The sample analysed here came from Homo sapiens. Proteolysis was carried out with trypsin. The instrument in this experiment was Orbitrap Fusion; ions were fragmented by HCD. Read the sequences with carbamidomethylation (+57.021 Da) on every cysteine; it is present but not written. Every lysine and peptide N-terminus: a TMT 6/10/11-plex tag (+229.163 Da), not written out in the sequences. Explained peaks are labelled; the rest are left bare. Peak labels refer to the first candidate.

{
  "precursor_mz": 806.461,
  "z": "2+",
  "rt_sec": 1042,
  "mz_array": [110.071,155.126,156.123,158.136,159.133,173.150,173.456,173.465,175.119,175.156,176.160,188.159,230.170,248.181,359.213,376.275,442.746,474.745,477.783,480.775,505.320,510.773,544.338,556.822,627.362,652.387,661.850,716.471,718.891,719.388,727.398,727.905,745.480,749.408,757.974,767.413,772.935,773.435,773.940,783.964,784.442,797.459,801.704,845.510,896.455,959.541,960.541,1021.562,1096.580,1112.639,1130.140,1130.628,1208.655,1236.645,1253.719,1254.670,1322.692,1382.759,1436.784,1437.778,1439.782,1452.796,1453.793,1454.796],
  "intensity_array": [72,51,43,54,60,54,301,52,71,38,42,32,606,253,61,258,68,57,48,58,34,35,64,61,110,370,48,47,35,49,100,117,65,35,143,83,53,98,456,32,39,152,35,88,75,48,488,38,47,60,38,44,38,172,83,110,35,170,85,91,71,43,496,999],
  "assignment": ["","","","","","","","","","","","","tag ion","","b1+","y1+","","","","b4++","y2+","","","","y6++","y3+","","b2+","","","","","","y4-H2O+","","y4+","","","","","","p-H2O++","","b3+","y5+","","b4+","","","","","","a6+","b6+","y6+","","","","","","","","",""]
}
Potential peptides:
1. EKEDFEK (confident, 99%)
Modifications: only the fixed ones | Monoisotopic mass: 1610.9124 Da | Explained intensity: 35% | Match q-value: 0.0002 | Observed mass: 1610.907 Da | Residues the ladder does not order: none